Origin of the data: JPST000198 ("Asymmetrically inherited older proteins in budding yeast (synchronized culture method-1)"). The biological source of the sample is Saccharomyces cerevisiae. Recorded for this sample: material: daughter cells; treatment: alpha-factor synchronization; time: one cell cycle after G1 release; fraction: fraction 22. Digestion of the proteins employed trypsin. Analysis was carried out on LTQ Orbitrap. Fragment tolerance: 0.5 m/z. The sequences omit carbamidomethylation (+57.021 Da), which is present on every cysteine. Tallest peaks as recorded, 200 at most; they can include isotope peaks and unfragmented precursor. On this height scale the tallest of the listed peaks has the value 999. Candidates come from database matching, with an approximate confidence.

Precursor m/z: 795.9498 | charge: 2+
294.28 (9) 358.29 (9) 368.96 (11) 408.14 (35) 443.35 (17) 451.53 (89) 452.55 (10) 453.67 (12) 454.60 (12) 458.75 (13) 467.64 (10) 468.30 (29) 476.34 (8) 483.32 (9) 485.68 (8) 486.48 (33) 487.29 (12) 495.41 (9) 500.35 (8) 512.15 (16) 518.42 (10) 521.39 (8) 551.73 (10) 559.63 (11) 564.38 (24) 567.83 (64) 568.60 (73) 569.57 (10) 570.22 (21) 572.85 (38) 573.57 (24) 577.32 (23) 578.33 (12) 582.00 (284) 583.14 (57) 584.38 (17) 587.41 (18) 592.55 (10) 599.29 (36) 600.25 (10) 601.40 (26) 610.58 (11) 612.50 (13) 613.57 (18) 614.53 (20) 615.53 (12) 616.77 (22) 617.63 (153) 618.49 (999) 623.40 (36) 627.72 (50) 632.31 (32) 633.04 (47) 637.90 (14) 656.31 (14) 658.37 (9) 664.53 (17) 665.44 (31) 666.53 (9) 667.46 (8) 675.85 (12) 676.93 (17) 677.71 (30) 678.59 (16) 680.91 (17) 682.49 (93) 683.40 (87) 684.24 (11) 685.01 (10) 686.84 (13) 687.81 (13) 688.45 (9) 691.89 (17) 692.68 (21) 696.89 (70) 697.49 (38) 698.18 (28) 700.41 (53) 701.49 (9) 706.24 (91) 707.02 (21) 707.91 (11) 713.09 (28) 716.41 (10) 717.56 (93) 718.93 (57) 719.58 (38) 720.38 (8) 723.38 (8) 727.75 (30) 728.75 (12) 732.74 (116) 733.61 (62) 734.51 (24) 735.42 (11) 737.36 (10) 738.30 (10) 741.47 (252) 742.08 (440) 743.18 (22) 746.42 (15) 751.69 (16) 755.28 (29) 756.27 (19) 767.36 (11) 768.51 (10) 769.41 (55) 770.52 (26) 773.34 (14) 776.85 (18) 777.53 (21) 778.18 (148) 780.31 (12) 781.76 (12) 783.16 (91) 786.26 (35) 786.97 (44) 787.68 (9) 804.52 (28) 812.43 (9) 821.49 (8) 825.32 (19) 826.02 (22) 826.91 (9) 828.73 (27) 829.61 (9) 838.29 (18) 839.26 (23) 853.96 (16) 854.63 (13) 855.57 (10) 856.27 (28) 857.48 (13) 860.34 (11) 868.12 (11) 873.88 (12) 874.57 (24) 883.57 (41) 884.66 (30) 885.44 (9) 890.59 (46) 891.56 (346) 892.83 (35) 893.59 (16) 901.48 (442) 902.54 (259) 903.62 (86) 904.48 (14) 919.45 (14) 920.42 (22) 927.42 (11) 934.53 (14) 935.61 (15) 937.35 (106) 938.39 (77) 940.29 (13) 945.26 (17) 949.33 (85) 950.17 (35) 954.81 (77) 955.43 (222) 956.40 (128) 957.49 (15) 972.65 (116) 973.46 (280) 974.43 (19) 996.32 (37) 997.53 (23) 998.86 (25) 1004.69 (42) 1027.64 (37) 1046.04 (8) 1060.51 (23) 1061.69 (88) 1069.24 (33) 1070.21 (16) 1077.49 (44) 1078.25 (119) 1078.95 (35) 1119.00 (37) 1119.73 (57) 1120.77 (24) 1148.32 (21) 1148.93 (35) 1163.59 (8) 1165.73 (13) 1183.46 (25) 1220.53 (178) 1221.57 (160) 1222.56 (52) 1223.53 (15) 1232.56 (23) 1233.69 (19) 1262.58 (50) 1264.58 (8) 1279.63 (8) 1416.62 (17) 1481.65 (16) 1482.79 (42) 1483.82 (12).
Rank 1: VTGANSGISSVPINLR(+6)
Confidence: confident
Could also be: none close
Molecular formula: C61[13C]6H117N21O23; Monoisotopic mass: 1589.8832 Da; Precursor error: +1.1 ppm; Backbone bonds with an ion: 6 of 15; Source protein: Vacuolar protein sorting-associated protein 1 (VPS1, P21576); Location: 150-165; Organism: Saccharomyces cerevisiae; Neutral mass: 1589.885 Da; Order not shown by the fragments: V1-S6, P12-R16
Annotation: y5 618.49 | y8 891.56 | b11 973.46 | b11-18 955.43 | b11-18 iso1 956.40 | b8-18 682.49 | y6 717.56 | y10 1061.69 | b9-18 769.41 | b8 700.41 | y9 1004.69 | y7 804.52 | y5-17 601.40 | b7-17 570.22 | b11 iso1 974.43 | b8 iso1 701.49